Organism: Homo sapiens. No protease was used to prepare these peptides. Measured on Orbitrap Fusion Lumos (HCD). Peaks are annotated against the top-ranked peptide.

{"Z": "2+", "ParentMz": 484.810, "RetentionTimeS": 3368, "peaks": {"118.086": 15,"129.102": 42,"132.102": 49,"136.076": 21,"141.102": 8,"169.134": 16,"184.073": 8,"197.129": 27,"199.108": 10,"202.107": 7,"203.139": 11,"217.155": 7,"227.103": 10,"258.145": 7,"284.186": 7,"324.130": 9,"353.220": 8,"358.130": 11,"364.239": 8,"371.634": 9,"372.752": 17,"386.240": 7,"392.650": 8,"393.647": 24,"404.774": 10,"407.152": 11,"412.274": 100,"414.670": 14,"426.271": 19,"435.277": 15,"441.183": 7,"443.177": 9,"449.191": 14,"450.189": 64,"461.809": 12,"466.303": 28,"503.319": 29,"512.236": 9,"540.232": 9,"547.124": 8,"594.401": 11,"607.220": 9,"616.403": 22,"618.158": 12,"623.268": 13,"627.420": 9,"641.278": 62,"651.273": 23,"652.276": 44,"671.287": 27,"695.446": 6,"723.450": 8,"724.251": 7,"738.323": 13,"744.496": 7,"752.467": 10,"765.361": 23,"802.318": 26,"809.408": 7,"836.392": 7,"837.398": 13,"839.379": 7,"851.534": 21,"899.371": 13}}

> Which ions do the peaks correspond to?
118.086 → y1 +V
217.155 → y2 +V
503.319 → y5 +KTG
616.403 → y6 +I
744.496 → y7 +K
372.752 → y7^2
353.220 → b3 +[-17.0265]-QIK
466.303 → b4 +I
594.401 → b5 +K
695.446 → b6 +T
752.467 → b7 +G
851.534 → b8 +V
426.271 → b8^2
364.239 → y7-NH3^2
197.129 → a2
258.145 → internal TGV
386.240 → internal KTGV

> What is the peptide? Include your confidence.
[-17.0265]-QIKIKTGVV [99%]

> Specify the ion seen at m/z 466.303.
m/z 466.303 is identified as b4, representing the first 4 residues (QIKI), charge 1+.

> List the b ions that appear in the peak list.
b3, b4, b5, b6, b7 and b8.